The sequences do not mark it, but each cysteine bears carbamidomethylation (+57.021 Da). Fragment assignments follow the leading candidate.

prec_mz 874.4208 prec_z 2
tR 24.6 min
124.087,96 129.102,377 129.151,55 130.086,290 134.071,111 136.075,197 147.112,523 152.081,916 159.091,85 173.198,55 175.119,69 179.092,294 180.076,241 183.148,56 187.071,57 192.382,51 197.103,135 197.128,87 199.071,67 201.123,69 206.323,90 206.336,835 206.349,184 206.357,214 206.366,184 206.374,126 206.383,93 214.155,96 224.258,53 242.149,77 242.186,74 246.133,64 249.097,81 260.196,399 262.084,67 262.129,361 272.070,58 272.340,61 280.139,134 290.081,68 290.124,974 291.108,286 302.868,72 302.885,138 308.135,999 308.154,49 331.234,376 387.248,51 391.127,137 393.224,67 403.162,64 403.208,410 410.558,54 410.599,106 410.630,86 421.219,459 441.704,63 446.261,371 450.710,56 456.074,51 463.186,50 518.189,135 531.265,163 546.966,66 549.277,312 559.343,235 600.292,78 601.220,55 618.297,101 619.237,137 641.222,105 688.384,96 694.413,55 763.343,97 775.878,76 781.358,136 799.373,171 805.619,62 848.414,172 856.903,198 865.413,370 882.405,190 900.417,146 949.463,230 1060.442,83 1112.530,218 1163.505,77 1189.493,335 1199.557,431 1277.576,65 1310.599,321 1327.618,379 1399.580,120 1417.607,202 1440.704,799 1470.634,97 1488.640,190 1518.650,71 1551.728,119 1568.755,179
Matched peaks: 147.112: y1 +K, 260.196: y2 +L, 331.234: y3 +A, 446.261: y4 +D, 559.343: y5 +I, 688.384: y6 +E, 848.414: y7 +C, 949.463: y8 +T, 1112.530: y9 +Y, 1199.557: y10 +S, 1327.618: y11 +Q, 1440.704: y12 +I, 1568.755: y13 +Q, 180.076: b1 +(ac)-H, 308.135: b2 +Q, 421.219: b3 +I, 549.277: b4 +Q, 799.373: b6 +SY, 900.417: b7 +T, 450.710: b7²⁺, 1060.442: b8 +C, 1189.493: b9 +E, 1417.607: b11 +ID, 1488.640: b12 +A, 129.102: y1-H2O, 130.086: y1-NH3, 242.186: y2-H2O, 1310.599: y11-NH3, 1551.728: y13-NH3, 775.878: y13-H2O²⁺, 290.124: b2-H2O, 291.108: b2-NH3, 403.208: b3-H2O, 531.265: b4-H2O, 618.297: b5-H2O, 781.358: b6-H2O, 882.405: b7-H2O, 441.704: b7-H2O²⁺, 1399.580: b11-H2O, 1470.634: b12-H2O, 152.081: a1, 280.139: a2, 393.224: a3, 865.413: p-H2O²⁺, 187.071: internal DA, 214.155: internal QI-CO, 242.149: internal QI, 262.084: internal TC, 272.070: internal CE-H2O, 290.081: internal CE, 391.127: internal TCE, 403.162: internal CEI, 518.189: internal CEID, 136.075: imm Y
Candidate sequences:
1) (ac)-HQIQSYTCEIDALK (probable, 85%)
Calculated mass: 1746.8247 Da | Matched intensity: 72% | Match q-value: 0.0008 | Protein's organism: Mus musculus | Neutral mass: 1746.827 Da

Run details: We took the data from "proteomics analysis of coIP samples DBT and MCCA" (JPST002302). The material is from Mus musculus. Conditions of this sample: genotype: wild type; treatment: IgG control pull-down. Proteins were digested with trypsin. These are HCD spectra acquired on Q Exactive.